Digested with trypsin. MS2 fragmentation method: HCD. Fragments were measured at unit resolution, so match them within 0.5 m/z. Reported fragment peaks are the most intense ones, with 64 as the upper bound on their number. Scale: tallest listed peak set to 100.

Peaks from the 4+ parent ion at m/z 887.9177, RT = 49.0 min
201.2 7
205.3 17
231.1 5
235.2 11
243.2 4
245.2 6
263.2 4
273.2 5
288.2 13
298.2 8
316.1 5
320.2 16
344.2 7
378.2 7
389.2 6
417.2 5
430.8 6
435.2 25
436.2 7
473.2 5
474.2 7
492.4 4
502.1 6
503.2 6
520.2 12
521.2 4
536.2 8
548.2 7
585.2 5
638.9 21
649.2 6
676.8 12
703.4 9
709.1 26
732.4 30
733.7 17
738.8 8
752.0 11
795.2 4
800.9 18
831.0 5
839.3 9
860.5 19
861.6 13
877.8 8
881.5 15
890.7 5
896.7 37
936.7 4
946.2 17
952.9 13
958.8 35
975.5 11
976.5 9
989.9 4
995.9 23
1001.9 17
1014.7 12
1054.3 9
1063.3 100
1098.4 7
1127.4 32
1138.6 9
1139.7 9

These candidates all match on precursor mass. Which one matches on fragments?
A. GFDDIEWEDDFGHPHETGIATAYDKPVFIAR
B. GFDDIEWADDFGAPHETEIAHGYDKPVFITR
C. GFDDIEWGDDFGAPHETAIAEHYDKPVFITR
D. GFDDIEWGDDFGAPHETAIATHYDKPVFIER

Choice C (GFDDIEWGDDFGAPHETAIAEHYDKPVFITR).

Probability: 99%
Peak labels:
y3	389.2
y4	536.2
y6	732.4
y7	860.5
y7++	430.8
y8	975.5
y9	1138.6
y19++	1098.4
b2	205.3
b3	320.2
b4	435.2
b5	548.2
b4-H2O	417.2
a5	520.2
b28+++ or y18-NH3++	1054.3
b4 iso1	436.2
y7 iso1	861.6